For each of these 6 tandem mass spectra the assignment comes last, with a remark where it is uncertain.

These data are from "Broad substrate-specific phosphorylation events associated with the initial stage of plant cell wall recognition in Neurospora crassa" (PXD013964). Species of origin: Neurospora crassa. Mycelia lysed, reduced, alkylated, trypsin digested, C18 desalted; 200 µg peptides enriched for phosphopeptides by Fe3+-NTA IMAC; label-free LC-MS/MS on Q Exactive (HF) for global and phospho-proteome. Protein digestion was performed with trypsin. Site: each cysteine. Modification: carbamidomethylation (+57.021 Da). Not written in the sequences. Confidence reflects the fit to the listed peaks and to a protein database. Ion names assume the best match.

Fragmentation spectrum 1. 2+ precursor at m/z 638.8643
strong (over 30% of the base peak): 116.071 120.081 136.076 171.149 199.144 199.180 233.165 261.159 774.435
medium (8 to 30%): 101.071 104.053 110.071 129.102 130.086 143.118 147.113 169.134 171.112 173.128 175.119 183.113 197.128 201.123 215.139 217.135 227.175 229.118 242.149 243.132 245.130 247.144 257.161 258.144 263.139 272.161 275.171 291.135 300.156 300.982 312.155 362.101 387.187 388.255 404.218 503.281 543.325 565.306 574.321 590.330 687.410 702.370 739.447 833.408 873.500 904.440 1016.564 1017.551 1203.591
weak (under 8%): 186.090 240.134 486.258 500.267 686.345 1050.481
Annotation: none made
Leading candidate: none found

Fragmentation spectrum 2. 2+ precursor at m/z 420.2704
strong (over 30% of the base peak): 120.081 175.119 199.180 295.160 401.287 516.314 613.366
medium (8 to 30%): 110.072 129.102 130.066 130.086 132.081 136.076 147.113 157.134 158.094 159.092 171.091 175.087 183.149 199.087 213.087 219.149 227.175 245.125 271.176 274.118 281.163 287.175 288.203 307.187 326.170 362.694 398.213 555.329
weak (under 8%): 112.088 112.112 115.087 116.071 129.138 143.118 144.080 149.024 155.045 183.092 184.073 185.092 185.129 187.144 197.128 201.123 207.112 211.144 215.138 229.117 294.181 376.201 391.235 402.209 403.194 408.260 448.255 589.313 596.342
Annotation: immonium R-NH3 at 112.088; y1-NH3 at 158.094; y1 at 175.119; a2 at 199.180; b2 at 227.175; y2-NH3 at 271.176; y2 at 288.203; y5++ at 307.187; internal-IPD at 326.170; y3 at 401.287; y4 at 516.314; y5-NH3 at 596.342; y5 at 613.366
Leading candidate: LIPDILR, fairly confident, 85%; else anything else, doubtful, 15%
Modified residues: none; Bond coverage: 5 of 6

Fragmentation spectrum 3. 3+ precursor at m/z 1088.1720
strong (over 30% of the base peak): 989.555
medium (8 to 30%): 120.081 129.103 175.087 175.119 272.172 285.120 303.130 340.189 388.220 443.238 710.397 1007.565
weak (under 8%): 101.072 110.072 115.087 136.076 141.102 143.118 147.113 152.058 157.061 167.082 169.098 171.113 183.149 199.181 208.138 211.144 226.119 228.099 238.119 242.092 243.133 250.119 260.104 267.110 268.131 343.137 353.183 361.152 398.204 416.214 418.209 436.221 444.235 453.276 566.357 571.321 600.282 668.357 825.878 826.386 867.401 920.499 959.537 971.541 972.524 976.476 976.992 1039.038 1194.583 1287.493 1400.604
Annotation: none made
Leading candidate: unassigned

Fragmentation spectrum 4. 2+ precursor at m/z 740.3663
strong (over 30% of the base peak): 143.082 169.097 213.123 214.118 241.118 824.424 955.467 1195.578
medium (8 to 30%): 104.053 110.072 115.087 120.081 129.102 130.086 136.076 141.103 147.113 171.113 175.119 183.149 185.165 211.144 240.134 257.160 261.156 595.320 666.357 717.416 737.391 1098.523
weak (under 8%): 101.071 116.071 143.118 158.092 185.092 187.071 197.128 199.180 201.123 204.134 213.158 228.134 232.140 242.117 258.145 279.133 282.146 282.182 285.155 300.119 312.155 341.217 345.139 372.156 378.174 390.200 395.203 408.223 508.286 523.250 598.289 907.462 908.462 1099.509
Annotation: immonium F at 120.081; y1-H2O at 129.102; y1-NH3 at 130.086; a2 at 143.118; y1 at 147.113; b2 at 171.113; a3 at 258.145; y3 at 408.223; y4 at 523.250; y6 at 737.391
Leading candidate: VADTENITIDNFK, leaning, 75%; else anything else, doubtful, 25%

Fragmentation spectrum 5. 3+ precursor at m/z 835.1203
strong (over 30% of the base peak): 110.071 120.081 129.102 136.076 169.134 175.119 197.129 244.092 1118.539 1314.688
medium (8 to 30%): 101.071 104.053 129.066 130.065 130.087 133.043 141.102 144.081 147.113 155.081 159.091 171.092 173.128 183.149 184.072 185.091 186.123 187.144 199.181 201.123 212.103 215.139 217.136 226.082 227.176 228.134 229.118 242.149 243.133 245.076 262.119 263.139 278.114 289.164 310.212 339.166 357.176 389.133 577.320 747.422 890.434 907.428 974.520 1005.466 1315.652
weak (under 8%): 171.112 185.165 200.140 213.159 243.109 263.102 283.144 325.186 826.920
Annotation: none made
Leading candidate: no peptide assigned

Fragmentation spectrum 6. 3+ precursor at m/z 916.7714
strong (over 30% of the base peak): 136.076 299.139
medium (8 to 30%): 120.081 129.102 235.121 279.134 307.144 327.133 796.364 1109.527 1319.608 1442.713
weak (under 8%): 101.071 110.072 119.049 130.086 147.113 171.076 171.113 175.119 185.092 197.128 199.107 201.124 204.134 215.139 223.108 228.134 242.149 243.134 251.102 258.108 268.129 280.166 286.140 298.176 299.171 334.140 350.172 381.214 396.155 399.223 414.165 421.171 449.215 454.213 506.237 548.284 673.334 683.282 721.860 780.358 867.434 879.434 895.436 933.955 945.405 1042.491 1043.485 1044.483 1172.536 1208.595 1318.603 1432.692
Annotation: none made
Leading candidate: not identified